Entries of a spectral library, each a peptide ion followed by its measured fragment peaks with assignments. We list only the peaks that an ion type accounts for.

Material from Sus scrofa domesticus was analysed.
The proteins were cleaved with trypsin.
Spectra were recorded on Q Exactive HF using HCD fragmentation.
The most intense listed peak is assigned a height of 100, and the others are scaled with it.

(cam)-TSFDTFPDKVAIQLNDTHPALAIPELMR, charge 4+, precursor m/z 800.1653
peak_mz 227.102, height 2, annotation internal PE
peak_mz 228.098, height 10, annotation b2-18
peak_mz 239.114, height 6, annotation internal TH
peak_mz 242.150, height 3, annotation internal IQ
peak_mz 246.108, height 15, annotation b2
peak_mz 263.103, height 4, annotation internal FD
peak_mz 282.182, height 3, annotation internal PAL
peak_mz 313.188, height 2, annotation internal AIQ
peak_mz 323.172, height 6, annotation y5^2
peak_mz 340.186, height 3, annotation internal IPE
peak_mz 341.182, height 18, annotation internal PDK
peak_mz 346.140, height 7, annotation internal FDT-18
peak_mz 353.219, height 6, annotation internal PALA
peak_mz 364.150, height 7, annotation internal FDT
peak_mz 375.167, height 2, annotation b3-18
peak_mz 419.244, height 7, annotation y3
peak_mz 440.251, height 8, annotation internal PDKV
peak_mz 451.183, height 3, annotation internal SFDT
peak_mz 466.302, height 2, annotation internal PALAI
peak_mz 468.184, height 2, annotation internal NDTH
peak_mz 508.206, height 5, annotation b4
peak_mz 511.288, height 8, annotation internal PDKVA
peak_mz 555.822, height 4, annotation y10^2
peak_mz 591.241, height 8, annotation b5-18
peak_mz 609.250, height 5, annotation b5
peak_mz 615.345, height 5, annotation y11-18^2
peak_mz 624.368, height 11, annotation internal PDKVAI
peak_mz 628.313, height 5, annotation y5-17
peak_mz 645.339, height 41, annotation y5
peak_mz 674.874, height 3, annotation y12^2
peak_mz 675.378, height 4, annotation y12^2+i
peak_mz 738.302, height 4, annotation b6-18
peak_mz 758.424, height 10, annotation y6
peak_mz 789.406, height 6, annotation y14^2
peak_mz 814.777, height 8, annotation y22^3
peak_mz 829.459, height 17, annotation y7
peak_mz 845.952, height 9, annotation y15^2
peak_mz 863.799, height 4, annotation y23^3
peak_mz 897.479, height 3, annotation y24^3
peak_mz 900.980, height 4, annotation y16-18^2
peak_mz 901.471, height 11, annotation y16-17^2
peak_mz 909.979, height 7, annotation y16^2
peak_mz 935.829, height 3, annotation y25^3
peak_mz 936.159, height 6, annotation y25^3+i
peak_mz 942.544, height 12, annotation y8
peak_mz 966.524, height 7, annotation y17^2
peak_mz 984.855, height 7, annotation y26^3
peak_mz 993.528, height 3, annotation y18-17^2
peak_mz 1002.040, height 14, annotation y18^2
peak_mz 1008.521, height 3, annotation b27^3
peak_mz 1013.581, height 10, annotation y9
peak_mz 1013.855, height 2, annotation y27^3
peak_mz 1051.581, height 5, annotation y19^2
peak_mz 1052.077, height 8, annotation y19^2+i
peak_mz 1110.635, height 100, annotation y10
peak_mz 1115.615, height 2, annotation y20^2
peak_mz 1221.665, height 9, annotation y22^2
peak_mz 1247.692, height 7, annotation y11
peak_mz 1266.598, height 4, annotation b11
peak_mz 1348.744, height 6, annotation y12
peak_mz 1463.770, height 3, annotation y13
peak_mz 1577.807, height 4, annotation y14
peak_mz 1690.900, height 3, annotation y15
P(correct): 85%